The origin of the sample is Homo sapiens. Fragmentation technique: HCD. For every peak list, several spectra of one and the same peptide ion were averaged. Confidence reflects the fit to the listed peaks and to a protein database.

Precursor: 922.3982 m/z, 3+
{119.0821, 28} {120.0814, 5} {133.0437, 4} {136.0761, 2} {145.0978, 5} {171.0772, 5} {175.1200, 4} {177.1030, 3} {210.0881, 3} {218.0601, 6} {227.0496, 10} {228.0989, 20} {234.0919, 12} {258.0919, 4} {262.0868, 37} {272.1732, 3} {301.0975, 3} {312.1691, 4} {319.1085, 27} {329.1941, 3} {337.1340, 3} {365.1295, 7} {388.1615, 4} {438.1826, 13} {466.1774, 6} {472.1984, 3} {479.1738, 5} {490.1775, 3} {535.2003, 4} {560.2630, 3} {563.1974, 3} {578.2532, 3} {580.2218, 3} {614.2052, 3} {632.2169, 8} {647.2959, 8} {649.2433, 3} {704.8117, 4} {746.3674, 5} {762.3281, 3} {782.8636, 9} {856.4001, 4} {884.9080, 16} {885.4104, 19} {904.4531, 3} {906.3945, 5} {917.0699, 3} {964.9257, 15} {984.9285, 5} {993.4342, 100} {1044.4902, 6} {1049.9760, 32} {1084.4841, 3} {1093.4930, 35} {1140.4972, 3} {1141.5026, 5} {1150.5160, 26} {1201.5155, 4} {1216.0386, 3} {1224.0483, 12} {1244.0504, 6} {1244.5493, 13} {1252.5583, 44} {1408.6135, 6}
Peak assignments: imm F at 120.0814 | imm C(cam) at 133.0437 | y1 at 175.1200 | internal C(cam)G at 218.0601 | a2 at 234.0919 | b2 at 262.0868 | y2 at 272.1732 | b3-18 at 301.0975 | y3-17 at 312.1691 | b3 at 319.1085 | y3 at 329.1941 | internal C(cam)GF at 365.1295 | internal IGC(cam)G at 388.1615 | a4 at 438.1826 | b4 at 466.1774 | y4-17 at 472.1984 | internal C(cam)GFN at 479.1738 | y5 at 560.2630 | b5-17 at 563.1974 | b5 at 580.2218 | y6 at 647.2959 | b6-18 at 649.2433 | y13(2+) at 704.8117 | y7 at 746.3674 | b7-18 at 762.3281 | y14(2+) at 782.8636 | y15(2+) at 856.4001 | y16(2+) at 884.9080 | y16(2+) iso1 at 885.4104 | y8 at 906.3945 | y17(2+) at 964.9257 | y18-17(2+) at 984.9285 | y9 at 993.4342 | y19(2+) at 1049.9760 | y20-18(2+) at 1084.4841 | y20(2+) at 1093.4930 | y10 at 1140.4972 | y21-18(2+) at 1141.5026 | y21(2+) at 1150.5160 | y22(2+) at 1224.0483 | y23-17(2+) at 1244.0504 | y23-17(2+) iso1 at 1244.5493 | y23(2+) at 1252.5583 | y13 at 1408.6135
What it could be:
1. TC(cam)GFNSIGC(cam)GFRPGNFSC(cam)VSAC(cam)GPR: 99%
Modified residues: carbamidomethylation on C2, carbamidomethylation on C9, carbamidomethylation on C18 and carbamidomethylation on C22 | Monoisotopic mass: 2764.1727 Da | Matched intensity: 81% | Protein match: Keratin, type II cuticular Hb3 (KRT83, P78385) | Protein positions: 2-26 | Residues whose order the peaks leave open: T1-C2, I7-G8, P13-N15, A21-C22